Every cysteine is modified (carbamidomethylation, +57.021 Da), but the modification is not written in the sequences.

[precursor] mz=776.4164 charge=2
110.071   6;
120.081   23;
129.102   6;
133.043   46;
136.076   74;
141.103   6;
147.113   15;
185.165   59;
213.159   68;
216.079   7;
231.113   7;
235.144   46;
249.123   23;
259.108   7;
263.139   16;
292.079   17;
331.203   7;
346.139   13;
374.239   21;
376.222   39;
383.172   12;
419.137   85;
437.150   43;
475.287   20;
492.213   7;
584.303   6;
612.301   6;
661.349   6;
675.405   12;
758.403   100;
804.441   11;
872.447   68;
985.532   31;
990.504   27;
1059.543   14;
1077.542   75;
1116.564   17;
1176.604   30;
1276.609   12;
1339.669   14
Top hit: VLYVSGEESLSQIK (0.99)
PTMs: none
Elemental formula: C69H114N16O24
Calculated monoisotopic mass: 1550.8192 Da
Species: Helicobacter pylori
Measured neutral mass: 1550.818 Da
Residues whose order the peaks leave open: V1-L2, G6-E7, S9-L10, S11-I13
Assignments:
| m/z | ion |
|---|---|
| 129.10 | y1-H2O |
| 136.08 | immonium Y |
| 147.11 | y1 |
| 185.17 | a2 |
| 213.16 | b2 |
| 235.14 | int(YV-CO) |
| 263.14 | int(YV) |
| 376.22 | b3 |
| 475.29 | b4 |
| 675.41 | y6 |
| 804.44 | y7 |
| 990.50 | y9 |
| 1059.54 | b10-H2O |
| 1077.54 | b10 |
| 1176.60 | y11 |
| 1339.67 | y12 |
Looks chimeric with: EFCMINPGTEGGIK [z=2] - y4 374.24, b3 437.15, y7 661.35, y8 758.40, y9 872.45, y10 985.53, y11 1116.56

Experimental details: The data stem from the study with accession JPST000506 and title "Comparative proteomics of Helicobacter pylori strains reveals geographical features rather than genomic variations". Sample conditions: organism: Helicobacter pylori. The protease used was trypsin.